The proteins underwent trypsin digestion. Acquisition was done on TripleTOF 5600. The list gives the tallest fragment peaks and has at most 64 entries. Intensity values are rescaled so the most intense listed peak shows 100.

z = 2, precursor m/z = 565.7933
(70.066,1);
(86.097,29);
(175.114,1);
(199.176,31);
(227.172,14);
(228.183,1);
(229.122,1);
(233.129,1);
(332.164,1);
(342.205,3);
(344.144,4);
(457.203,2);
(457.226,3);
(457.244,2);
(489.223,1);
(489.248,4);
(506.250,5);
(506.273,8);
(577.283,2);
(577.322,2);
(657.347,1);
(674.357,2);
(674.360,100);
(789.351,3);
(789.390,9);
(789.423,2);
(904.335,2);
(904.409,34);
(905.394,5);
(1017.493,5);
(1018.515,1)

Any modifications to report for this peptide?
None to report.

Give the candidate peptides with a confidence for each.
IIDDPAPYAR - 0.99

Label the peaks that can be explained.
{"175.114": "y(1)", "506.273": "y(4)", "577.322": "y(5)", "674.360": "y(6)", "789.390": "y(7)", "904.409": "y(8)", "1017.493": "y(9)", "227.172": "b(2)", "342.205": "b(3)", "457.226": "b(4)", "229.122": "y(2)-NH3", "489.248": "y(4)-NH3", "657.347": "y(6)-NH3", "199.176": "a(2)", "332.164": "internal APY", "344.144": "internal IDD", "70.066": "imm. P", "86.097": "imm. L/I"}

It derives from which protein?
NAD(P)-binding domain-containing protein (Lreu_1875, A5VMN8, Limosilactobacillus reuteri), residues 191 to 200.

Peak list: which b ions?
b2, b3 and b4.

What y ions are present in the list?
y1, y4, y5, y6, y7, y8 and y9.

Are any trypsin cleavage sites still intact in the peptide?
None were missed.